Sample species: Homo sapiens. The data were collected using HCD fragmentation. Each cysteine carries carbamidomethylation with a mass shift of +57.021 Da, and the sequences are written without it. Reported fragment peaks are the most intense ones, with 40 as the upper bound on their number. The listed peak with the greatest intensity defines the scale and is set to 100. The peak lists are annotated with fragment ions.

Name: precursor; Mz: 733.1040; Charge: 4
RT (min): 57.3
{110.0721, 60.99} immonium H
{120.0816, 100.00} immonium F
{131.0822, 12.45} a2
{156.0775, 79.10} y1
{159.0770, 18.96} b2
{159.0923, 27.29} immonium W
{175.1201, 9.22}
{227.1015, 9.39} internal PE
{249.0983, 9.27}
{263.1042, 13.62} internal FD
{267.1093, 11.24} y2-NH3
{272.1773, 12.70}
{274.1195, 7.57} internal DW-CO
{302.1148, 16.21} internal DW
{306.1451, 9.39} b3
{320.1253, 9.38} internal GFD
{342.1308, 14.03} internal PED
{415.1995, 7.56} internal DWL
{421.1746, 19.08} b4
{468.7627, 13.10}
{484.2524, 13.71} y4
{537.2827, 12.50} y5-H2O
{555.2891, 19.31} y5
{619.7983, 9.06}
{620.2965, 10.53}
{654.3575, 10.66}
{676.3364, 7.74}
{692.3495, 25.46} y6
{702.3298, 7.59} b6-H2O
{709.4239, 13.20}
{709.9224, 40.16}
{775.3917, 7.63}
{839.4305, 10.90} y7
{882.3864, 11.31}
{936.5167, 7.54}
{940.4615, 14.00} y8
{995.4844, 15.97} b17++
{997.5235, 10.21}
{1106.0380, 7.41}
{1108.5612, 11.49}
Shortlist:
- TGFDWLLSRPEAPEDFQTFHASLQH: 90%
PTMs: none
Elemental formula: C134H189N35O40
Calculated monoisotopic mass: 2928.3831 Da
Mass error: +1.3 ppm
Share of listed intensity explained: 74%
From protein: Archaemetzincin-1 (AMZ1, Q400G9)
Residues: 62-86
Precursor neutral mass: 2928.387 Da
Order not fixed by the main ion series: T1-G2, W5-Q17, S22-Q24